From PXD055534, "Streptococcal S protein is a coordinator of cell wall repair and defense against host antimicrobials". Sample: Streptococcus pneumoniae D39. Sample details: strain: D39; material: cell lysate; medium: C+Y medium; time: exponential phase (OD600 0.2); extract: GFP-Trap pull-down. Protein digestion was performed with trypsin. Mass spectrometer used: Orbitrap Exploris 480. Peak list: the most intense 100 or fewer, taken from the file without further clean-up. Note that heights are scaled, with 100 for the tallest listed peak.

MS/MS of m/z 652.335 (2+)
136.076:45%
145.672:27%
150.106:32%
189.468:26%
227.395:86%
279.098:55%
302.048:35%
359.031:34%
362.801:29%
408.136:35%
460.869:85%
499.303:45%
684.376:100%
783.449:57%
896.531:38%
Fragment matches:
- immonium Y, 136.076
- b2, 279.098
- b3, 408.136
- y4, 499.303
- y6, 684.376
- y7, 783.449
- y8, 896.531
Best match: YDELVANPNIR (0.99)
Modifications: none; Formula: C57H90N16O19; Theoretical neutral mass: 1302.6568 Da; Intensity explained: 51%; Cleavages seen: 5 of 10; Protein match: Ribonucleoside-diphosphate reductase (nrdE, A0A0H2ZNG8); Location: 325-335; Precursor neutral mass: 1302.655 Da